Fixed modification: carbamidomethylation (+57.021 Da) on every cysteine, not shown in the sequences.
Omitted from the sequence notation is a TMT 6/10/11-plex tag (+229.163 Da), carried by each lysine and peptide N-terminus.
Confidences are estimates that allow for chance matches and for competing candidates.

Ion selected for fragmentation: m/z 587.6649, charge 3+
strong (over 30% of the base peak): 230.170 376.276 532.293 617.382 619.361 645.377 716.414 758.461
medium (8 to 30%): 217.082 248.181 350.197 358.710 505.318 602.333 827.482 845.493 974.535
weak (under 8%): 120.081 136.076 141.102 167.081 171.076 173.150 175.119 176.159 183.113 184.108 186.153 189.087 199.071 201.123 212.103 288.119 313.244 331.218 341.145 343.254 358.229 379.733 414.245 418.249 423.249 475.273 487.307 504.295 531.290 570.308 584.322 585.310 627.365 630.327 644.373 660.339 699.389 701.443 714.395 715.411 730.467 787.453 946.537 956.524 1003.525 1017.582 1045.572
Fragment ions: 183.113 -> internal LS-H2O; 184.108 -> internal PN-CO; 189.087 -> internal SE-CO; 199.071 -> internal SE-H2O; 201.123 -> internal LS; 212.103 -> internal PN; 217.082 -> internal SE; 230.170 -> whole tag; 288.119 -> internal SEA; 331.218 -> b1; 341.145 -> internal PNE; 350.197 -> y4-NH3²⁺; 358.710 -> y4²⁺; 376.276 -> y1; 418.249 -> b2; 475.273 -> b3; 487.307 -> y2-H2O; 504.295 -> a4; 505.318 -> y2; 532.293 -> b4; 602.333 -> y3-NH3; 617.382 -> a5; 619.361 -> y3; 627.365 -> b5-H2O; 645.377 -> b5; 699.389 -> y4-NH3; 716.414 -> y4; 730.467 -> a6; 758.461 -> b6; 787.453 -> y5; 827.482 -> b7-H2O; 845.493 -> b7; 946.537 -> a8; 956.524 -> b8-H2O; 974.535 -> b8; 1003.525 -> y7; 1017.582 -> a9; 1045.572 -> b9
Top hit: TSGGLLSEAPNEK, probability 99%
Modifications: only the fixed ones
Share of listed intensity explained: 88%
Bond coverage: 12 of 12
Protein: Ribosome biogenesis protein NOP53 (NOP53, Q9NZM5)
Position in protein: 73-85
Taxon: Homo sapiens

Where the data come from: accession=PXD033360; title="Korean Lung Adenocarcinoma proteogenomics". Derived from Homo sapiens. Recorded for this sample: material: lung tissue; clinical group: never-smoker lung adenocarcinoma without EGFR or ALK alteration; extract: tryptic peptides, high-pH reversed-phase fraction, global proteome; fraction: 12. Protease: trypsin. Instrument and fragmentation method: Q Exactive, HCD.